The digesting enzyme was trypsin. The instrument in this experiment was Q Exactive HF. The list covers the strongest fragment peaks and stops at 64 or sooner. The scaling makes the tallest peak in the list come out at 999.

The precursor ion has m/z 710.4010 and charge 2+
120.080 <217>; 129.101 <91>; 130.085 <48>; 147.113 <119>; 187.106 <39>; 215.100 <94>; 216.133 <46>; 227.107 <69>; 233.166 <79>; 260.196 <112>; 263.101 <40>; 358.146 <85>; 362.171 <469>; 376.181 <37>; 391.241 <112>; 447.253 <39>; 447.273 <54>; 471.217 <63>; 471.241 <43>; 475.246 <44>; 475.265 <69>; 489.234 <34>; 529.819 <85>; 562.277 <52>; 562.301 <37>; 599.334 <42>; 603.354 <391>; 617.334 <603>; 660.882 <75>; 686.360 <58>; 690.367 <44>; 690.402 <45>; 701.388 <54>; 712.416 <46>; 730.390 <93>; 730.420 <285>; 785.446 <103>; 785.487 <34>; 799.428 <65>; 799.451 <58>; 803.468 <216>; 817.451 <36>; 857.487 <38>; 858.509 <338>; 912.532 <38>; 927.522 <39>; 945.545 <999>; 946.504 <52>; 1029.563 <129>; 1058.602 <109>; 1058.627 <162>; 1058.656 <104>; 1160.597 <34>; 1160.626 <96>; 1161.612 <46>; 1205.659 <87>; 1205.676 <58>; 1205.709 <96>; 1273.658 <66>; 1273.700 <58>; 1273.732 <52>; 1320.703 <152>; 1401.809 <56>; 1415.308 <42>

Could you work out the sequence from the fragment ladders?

The precursor m/z of 710.4010 at charge 2+ translates to a neutral mass of 1418.787 Da.

y series from the C-terminal end, starting value H2O + H+ (19.018):
y1 147.113: +128.095 = K
y2 260.196: +113.083 = L/I
y3 391.241: +131.045 = M
y5 617.334: +226.093 = perhaps E + P (order unknown)
y6 730.420: +113.086 = L/I
y7 858.509: +128.089 = K
y8 945.545: +87.036 = S
y9 1058.627: +113.082 = L/I
y10 1205.709: +147.082 = F
MH+ minus the last y ion: 214.09 = perhaps D + V (order unknown)

Take a proton (1.007) as the start and read the b series from the N-terminus:
b2 215.100: +214.093 = perhaps D + V (order unknown)
b3 362.171: +147.071 = F
b4 475.246: +113.075 = L/I
b5 562.277: +87.031 = S
b7 803.468: +241.191 = perhaps K + L/I (order unknown)
b9 1029.563: +226.095 = perhaps E + P (order unknown)
b10 1160.597: +131.034 = M
b11 1273.700: +113.103 = L/I
Step from the last b ion to MH+ less water: 128.08 = K

Together the steps give <214.093>FLSKL<226.095>MLK, with each open stretch written as its mass. L is written for L/I.

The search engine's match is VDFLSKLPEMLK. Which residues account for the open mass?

214.093: VD, 214.095 by calculation
226.095: PE, 226.095 by calculation
Calculated mass 1418.784 Da; observed 1418.787 Da.

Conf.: 99%
Annotated peaks: immonium F = 120.080, y1-H2O+ = 129.101, y1-NH3+ = 130.085, y1+ = 147.113, a2+ = 187.106, b2+ = 215.100, int SK = 216.133, y2+ = 260.196, int DF = 263.101, int PEM = 358.146, b3+ = 362.171, y3+ = 391.241, b4+ = 475.246, y9++ = 529.819, b5+ = 562.277, y10++ = 603.354, y5+ = 617.334, parent-H2O++ = 701.388, y6-H2O+ = 712.416, y6+ = 730.420, b7-H2O+ = 785.446, b7+ = 803.468, y7+ = 858.509, y8-H2O+ = 927.522, y8+ = 945.545, b9+ = 1029.563, y9+ = 1058.627, b10+ = 1160.597, y10+ = 1205.709, b11+ = 1273.700, y11+ = 1320.703